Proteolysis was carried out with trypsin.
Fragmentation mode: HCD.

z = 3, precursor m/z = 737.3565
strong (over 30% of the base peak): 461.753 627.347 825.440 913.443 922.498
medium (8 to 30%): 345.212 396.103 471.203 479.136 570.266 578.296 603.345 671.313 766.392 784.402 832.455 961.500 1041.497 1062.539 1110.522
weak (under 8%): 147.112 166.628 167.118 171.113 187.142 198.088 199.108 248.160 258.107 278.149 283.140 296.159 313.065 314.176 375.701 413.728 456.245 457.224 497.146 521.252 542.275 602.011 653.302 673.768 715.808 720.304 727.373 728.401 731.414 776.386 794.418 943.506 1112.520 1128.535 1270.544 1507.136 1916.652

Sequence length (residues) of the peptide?
Peptide length = 20 residues.

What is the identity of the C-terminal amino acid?
Lysine (K).

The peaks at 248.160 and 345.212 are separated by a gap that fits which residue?
The observed gap, 97.052, agrees with the residue mass of proline (P), 97.053.

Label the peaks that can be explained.
147.112,y1 +K
248.160,y2 +T
345.212,y3 +P
627.347,y6 +PGQ
314.176,y6^2+
825.440,y8 +PT
922.498,y9 +P
461.753,y9^2+
471.203,b4
570.266,b5 +V
671.313,b6 +T
784.402,b7 +L
913.443,b8 +E
457.224,b8^2+
1041.497,b9 +Q
521.252,b9^2+
1128.535,b10 +S
456.245,y4-NH3
653.302,b6-H2O
766.392,b7-H2O
1110.522,b10-H2O
1270.544,b11-H2O
542.275,a5
171.113,internal PT-CO
199.108,internal PT
258.107,internal EQ
278.149,internal PPT-H2O
283.140,internal PGQ
296.159,internal PPT
578.296,internal PPTPGQ

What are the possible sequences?
1. GEFHVTLEQSC(cam)PPTPGQPTK (0.99)

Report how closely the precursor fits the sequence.
The calculated m/z equals 737.3564; accordingly, the error equals +0.1 ppm.

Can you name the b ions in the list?
b4, b5, b6, b7, b8, b9 and b10.